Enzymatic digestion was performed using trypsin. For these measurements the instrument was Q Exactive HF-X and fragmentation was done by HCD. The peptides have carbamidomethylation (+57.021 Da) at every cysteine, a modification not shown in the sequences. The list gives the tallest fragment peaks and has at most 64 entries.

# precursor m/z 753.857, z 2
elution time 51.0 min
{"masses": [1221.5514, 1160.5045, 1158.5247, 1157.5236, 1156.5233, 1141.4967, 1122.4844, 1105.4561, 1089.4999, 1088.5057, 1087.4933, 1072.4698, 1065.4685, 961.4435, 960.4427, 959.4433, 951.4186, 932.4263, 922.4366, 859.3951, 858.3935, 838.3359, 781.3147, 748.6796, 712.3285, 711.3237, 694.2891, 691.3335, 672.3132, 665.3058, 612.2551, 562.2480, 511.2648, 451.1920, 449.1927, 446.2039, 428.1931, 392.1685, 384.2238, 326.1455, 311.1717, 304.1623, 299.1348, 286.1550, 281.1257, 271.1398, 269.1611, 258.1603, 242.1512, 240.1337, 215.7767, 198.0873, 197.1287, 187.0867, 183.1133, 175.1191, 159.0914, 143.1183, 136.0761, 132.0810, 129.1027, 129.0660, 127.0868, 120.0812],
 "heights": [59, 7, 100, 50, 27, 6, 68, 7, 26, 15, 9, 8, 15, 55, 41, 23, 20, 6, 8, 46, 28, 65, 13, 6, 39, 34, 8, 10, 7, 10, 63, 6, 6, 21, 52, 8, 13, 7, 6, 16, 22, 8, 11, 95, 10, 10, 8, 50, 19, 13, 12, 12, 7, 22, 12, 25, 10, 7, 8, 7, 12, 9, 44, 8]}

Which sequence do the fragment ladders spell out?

Precursor m/z 753.857, charge 2+, neutral mass 1505.699 Da.

y series read C-terminus first; origin at water plus a proton (19.018):
y1 175.1191: +156.1013 = R
y2 304.1623: +129.0432 = E
y? 694.2891: +390.1268 = a gap of unknown composition
y? 781.3147: +87.0256 = S
y? 838.3359: +57.0212 = G
y? 951.4186: +113.0827 = L/I
y? 1065.4685: +114.0499 = N
y? 1122.4844: +57.0159 = G
y? 1221.5514: +99.0670 = V
Subtract the last y ion from the whole peptide (MH+): 285.16 = a gap that may be E + R, or V + W (this step gives no order)

Together the steps give [285.16]VGNLGS[390.1268]ER, with each open stretch written as its mass. L is written for L/I.

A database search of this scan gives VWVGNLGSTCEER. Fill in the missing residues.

Gap 285.16 -> VW (285.148)
Gap 390.1268 -> TC(cam)E (390.121)
Whole peptide: calculated 1505.693 Da, measured 1505.699.

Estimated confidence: 0.99
Annotated peaks: 175.1191 = y1+, 304.1623 = y2+, 694.2891 = y5+, 781.3147 = y6+, 838.3359 = y7+, 951.4186 = y8+, 1065.4685 = y9+, 1122.4844 = y10+, 1221.5514 = y11+, 286.1550 = b2+, 1105.4561 = y10-NH3+, 258.1603 = a2+, 271.1398 = int(VGN), 384.2238 = int(VGNL), 159.0914 = imm(W)